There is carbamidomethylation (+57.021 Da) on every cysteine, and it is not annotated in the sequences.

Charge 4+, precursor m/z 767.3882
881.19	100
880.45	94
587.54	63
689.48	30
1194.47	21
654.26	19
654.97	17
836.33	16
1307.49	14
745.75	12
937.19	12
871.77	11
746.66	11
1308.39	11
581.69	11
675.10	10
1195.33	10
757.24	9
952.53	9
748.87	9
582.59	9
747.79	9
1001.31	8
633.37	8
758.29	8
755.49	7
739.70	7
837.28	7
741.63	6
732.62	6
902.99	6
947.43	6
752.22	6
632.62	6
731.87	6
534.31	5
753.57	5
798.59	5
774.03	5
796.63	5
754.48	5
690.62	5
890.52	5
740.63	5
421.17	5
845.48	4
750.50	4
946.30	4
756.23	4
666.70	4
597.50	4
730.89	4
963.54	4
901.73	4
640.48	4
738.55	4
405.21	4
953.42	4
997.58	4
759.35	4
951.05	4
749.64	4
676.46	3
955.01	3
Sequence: LTAFELVYEQIPATLITDSM(ox)AAAAM(ox)AHR
Estimated probability: 0.90
Mods: oxidation on M20 and oxidation on M25
Molecular formula: C135H216N34O43S2
Precursor mass error: +1.1 ppm
Share of listed intensity explained: 50%
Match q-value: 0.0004
Source protein: Methylthioribose-1-phosphate isomerase (Mri1, Q9CQT1)
Protein positions: 211-238
Organism: Mus musculus
Peak identities: y17^3+ 587.54, y6-18 or b11^2+ 654.26, y6-17 654.97, b6 675.10, y13^2+ 689.48, y14^2+ 745.75, b7-18 756.23, b15-18^2+ 836.33, b15^2+ 845.48, y17-17^2+ or y17-18^2+ 871.77, y17^2+ 880.45, b8 or y18^2+ 937.19, b17^2+ 952.53, b10 1194.47, b10 isotope 1195.33, b11 1307.49, b11 isotope 1308.39

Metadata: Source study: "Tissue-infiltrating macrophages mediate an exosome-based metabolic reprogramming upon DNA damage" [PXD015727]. The sample was prepared from Mus musculus. The sample: run type: fraction series; material: bone marrow-derived macrophage conditioned medium; medium: serum-free medium; time: 24 hours culture; extract: SDS-PAGE gel slices, in-gel trypsin digest. Digestion protease: trypsin. The data come from LTQ Orbitrap. Expect fragment mass errors of up to 0.5 m/z.